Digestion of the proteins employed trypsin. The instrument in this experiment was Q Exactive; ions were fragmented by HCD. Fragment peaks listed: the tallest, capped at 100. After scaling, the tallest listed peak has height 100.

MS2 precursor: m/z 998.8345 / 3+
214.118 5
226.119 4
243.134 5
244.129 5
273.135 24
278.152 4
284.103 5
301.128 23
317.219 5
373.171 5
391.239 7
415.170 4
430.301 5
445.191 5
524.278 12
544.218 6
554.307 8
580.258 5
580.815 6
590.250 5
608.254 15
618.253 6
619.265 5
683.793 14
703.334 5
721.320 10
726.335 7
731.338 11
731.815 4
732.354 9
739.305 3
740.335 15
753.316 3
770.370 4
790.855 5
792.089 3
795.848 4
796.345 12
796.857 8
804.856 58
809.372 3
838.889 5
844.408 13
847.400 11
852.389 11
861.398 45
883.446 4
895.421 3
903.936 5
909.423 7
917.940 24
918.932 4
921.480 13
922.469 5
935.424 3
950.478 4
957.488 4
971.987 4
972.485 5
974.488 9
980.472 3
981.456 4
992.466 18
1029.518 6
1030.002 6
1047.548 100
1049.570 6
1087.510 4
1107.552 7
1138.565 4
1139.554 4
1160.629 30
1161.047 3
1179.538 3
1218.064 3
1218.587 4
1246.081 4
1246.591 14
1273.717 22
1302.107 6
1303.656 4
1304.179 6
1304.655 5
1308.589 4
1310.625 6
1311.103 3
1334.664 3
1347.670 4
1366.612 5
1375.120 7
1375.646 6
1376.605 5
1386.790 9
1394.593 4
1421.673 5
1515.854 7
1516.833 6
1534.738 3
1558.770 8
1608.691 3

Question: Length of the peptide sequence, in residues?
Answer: Residues: 26.

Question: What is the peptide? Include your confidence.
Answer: {"NWNEADGKHNAEIEIILPNDQYLLGK": 0.99}

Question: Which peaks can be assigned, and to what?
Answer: 1047.548: y9, 804.856: b14^2, 861.398: b15^2, 1160.629: y10, 917.940: b16^2, 273.135: a2, 301.128: b2, 1273.717: y11, 740.335: b13^2, 683.793: b12^2, 524.278: y9^2, 796.345: b14-NH3^2, 852.389: b15-H2O^2, 731.338: b13-H2O^2, 974.488: b17^2, 1386.790: y12, 909.423: b16-NH3^2, 1515.854: y13, 544.218: b4, 1029.518: y9-H2O, 618.253: internal PNDQY, 580.815: y10^2, 317.219: y3, 243.134: internal EI, 619.265: b11^2, 284.103: b2-NH3, 430.301: y4, 950.478: y8, 795.848: b14-H2O^2, 1347.670: y24^2, 415.170: b3, 731.815: b13-NH3^2, 1608.691: b14

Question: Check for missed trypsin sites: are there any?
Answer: 1 missed: after K8.

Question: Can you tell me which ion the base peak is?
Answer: At m/z 1047.548: y9, corresponding to the last 9 residues (PNDQYLLGK), charge 1+.